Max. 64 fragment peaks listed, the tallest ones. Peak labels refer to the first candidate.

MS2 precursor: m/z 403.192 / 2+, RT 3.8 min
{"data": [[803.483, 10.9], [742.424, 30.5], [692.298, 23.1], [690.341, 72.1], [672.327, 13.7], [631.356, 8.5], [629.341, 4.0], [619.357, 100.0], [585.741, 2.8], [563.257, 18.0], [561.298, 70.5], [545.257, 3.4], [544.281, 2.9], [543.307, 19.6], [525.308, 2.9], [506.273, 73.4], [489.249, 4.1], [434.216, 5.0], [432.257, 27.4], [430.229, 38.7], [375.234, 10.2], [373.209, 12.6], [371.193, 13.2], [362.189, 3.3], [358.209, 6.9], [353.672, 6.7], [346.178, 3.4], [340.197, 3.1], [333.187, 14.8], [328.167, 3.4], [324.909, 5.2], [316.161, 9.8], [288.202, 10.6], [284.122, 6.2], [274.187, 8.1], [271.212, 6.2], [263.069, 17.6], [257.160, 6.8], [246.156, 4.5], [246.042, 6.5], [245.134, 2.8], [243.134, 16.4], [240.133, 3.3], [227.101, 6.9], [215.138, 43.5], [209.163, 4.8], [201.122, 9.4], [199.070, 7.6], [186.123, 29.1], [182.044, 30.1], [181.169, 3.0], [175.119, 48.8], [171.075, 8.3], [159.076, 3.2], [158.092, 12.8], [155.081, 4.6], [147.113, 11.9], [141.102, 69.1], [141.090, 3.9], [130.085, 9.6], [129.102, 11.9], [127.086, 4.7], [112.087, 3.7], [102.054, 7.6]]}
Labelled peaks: y1 +K (147.113), y3 +PE (373.209), y4 +G (430.229), y5 +I (543.307), y6 +M[Oxidation] (690.341), b2 +DM[Oxidation] (263.069), y1-18 (129.102), y1-17 (130.085), y5-18 (525.308), y6-18 (672.327), b2-64 (199.070), prec-64^2 (371.193), E immonium (102.054)
Best hit: DM[Oxidation]IGPEK (prob. 0.98)
Modified residues: oxidation on M2
Bond coverage: 5 of 6
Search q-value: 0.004
Order taken from the database: P5-E6

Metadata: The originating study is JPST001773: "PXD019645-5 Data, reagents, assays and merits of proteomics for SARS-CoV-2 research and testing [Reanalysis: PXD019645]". Proteolysis: trypsin. The peptides were measured on Orbitrap Fusion Lumos.